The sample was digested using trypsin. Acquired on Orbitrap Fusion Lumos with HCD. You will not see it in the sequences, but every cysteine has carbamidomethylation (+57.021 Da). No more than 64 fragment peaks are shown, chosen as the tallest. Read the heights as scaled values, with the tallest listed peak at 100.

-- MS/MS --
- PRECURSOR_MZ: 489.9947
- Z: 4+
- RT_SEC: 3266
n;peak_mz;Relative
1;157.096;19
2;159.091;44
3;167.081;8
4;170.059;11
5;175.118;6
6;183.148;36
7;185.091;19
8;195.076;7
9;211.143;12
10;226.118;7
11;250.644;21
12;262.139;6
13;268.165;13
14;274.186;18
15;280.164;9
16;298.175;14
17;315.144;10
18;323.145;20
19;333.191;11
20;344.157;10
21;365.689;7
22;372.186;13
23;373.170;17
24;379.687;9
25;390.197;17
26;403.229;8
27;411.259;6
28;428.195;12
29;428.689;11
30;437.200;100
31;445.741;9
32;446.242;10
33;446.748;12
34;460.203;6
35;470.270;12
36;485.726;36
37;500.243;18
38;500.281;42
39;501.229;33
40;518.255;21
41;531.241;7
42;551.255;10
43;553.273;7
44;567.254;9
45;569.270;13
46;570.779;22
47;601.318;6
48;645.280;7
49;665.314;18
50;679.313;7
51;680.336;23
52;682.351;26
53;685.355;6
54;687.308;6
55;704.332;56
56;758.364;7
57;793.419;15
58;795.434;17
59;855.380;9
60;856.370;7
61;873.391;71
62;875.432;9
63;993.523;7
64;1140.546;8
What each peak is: 159.09 (imm W), 183.15 (int(PL-CO)), 211.14 (int(PL)), 262.14 (y2), 268.17 (int(PLG)), 315.14 (int(WQ)), 323.15 (b3), 344.16 (y5-NH3++), 372.19 (y3-H2O), 373.17 (y3-NH3), 379.69 (b7++), 390.20 (y3), 428.20 (b8-H2O++), 428.69 (b8-NH3++), 437.20 (b8++), 460.20 (b4), 485.73 (b9++), 500.24 (y4-H2O), 501.23 (y4-NH3), 518.26 (y4), 531.24 (b5), 570.78 (b11++), 645.28 (b6), 687.31 (y5-NH3), 704.33 (y5), 758.36 (b7), 855.38 (b8-H2O), 856.37 (b8-NH3), 873.39 (b8), 1140.55 (b11)
Suggested sequence: GHQHANLDPLGLWQQDK (prob. 99%)
Modifications: none; Molecular formula: C86H129N27O26; Monoisotopic mass: 1955.9602 Da; Precursor mass error: -5.4 ppm; Share of listed intensity explained: 60%; Precursor neutral mass: 1955.950 Da; Residues the ladder does not order: G1-Q3, L10-G11, D16-K17